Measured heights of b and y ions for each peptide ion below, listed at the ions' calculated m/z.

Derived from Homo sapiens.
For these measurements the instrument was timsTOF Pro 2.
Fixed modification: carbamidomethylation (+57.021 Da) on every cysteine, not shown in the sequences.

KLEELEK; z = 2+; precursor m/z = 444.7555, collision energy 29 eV
276.155 : 22 y2,
371.229 : 30 b3,
389.239 : 5 y3,
500.271 : 41 b4,
518.282 : 46 y4,
613.356 : 47 b5,
647.325 : 99 y5,
742.398 : 27 b6,
760.409 : 100 y6

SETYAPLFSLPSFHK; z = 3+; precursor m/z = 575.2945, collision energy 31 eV
217.082 : 78 b2,
284.172 : 23 y2,
308.166 : 27 y5(2+),
318.130 : 24 b3,
431.240 : 46 y3,
481.193 : 9 b4,
481.758 : 29 y8(2+),
518.272 : 11 y4,
552.230 : 58 b5,
586.827 : 63 y10(2+),
615.325 : 100 y5,
622.345 : 19 y11(2+),
649.283 : 19 b6,
728.409 : 11 y6,
762.367 : 34 b7,
815.441 : 40 y7,
962.509 : 34 y8,
1075.594 : 14 y9,
1172.646 : 41 y10

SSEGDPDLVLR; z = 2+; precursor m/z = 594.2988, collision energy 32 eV
288.203 : 15 y2,
304.114 : 18 b3,
361.135 : 20 b4,
387.271 : 25 y3,
476.162 : 15 b5,
500.355 : 50 y4,
573.215 : 4 b6,
615.382 : 24 y5,
712.435 : 100 y6,
827.462 : 8 y7,
884.484 : 38 y8,
900.395 : 15 b9,
1013.526 : 22 y9

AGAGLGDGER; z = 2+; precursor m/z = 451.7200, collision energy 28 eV
257.124 : 8 b4,
361.183 : 26 y3,
370.208 : 14 b5,
476.210 : 24 y4,
533.231 : 83 y5,
646.315 : 21 y6,
703.337 : 100 y7,
774.374 : 18 y8,
831.396 : 23 y9

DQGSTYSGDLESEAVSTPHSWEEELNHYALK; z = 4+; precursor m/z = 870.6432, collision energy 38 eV
244.093 : 100 b2,
301.114 : 85 b3,
388.146 : 53 b4,
429.745 : 73 y7(2+),
489.194 : 87 b5,
631.356 : 40 y5,
652.257 : 43 b6,
739.289 : 17 b7,
745.399 : 48 y6,
876.921 : 83 y14(2+),
911.338 : 17 b9,
927.444 : 88 y15(2+),
970.961 : 55 y16(2+),
1020.495 : 48 y17(2+),
1024.422 : 45 b10,
1056.013 : 35 y18(2+),
1240.496 : 17 b12

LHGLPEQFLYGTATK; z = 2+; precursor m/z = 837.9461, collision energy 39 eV
248.160 : 37 y2,
251.150 : 74 b2,
308.172 : 55 b3,
319.198 : 41 y3,
420.245 : 50 y4,
421.256 : 100 b4,
477.267 : 18 y5,
640.330 : 24 y6,
647.351 : 8 b6,
753.414 : 41 y7,
775.410 : 10 b7,
900.483 : 9 y8,
922.478 : 46 b8,
1157.584 : 18 y10,
1254.636 : 9 y11,
1255.647 : 8 b11,
1367.721 : 8 y12,
1424.742 : 8 y13,
1427.732 : 9 b13